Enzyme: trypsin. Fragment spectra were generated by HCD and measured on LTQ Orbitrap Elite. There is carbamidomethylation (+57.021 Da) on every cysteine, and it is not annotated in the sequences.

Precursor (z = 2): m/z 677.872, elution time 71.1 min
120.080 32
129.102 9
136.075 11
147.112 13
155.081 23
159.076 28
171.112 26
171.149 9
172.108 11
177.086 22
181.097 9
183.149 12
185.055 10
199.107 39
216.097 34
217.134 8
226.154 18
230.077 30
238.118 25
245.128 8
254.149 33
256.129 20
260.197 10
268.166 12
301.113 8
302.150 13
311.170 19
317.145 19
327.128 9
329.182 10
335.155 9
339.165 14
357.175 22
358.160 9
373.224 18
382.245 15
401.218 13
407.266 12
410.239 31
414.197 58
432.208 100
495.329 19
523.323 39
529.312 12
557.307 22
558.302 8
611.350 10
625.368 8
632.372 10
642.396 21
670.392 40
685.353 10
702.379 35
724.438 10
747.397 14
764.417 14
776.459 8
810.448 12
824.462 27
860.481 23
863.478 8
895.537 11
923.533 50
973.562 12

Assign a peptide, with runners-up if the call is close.
FPGVGVLPGVPTGTG (confidence 99%)

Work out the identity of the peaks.
177.086 (y2), 335.155 (y4), 432.208 (y5), 685.353 (y8), 245.128 (b2), 302.150 (b3), 401.218 (b4), 557.307 (b6), 670.392 (b7), 824.462 (b9), 923.533 (b10), 159.076 (y2-H2O), 216.097 (y3-H2O), 317.145 (y4-H2O), 414.197 (y5-H2O), 217.134 (a2), 373.224 (a4), 529.312 (a6), 642.396 (a7), 895.537 (a10), 238.118 (int(PTG-H2O)), 254.149 (int(PGV)), 256.129 (int(PTG)), 268.166 (int(LPG)), 311.170 (int(PGVG)), 357.175 (int(PTGT)), 410.239 (int(PGVGV)), 523.323 (int(PGVGVL)), 120.080 (immonium F)

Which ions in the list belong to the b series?
b2, b3, b4, b6, b7, b9 and b10.

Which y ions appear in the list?
y2, y4, y5 and y8.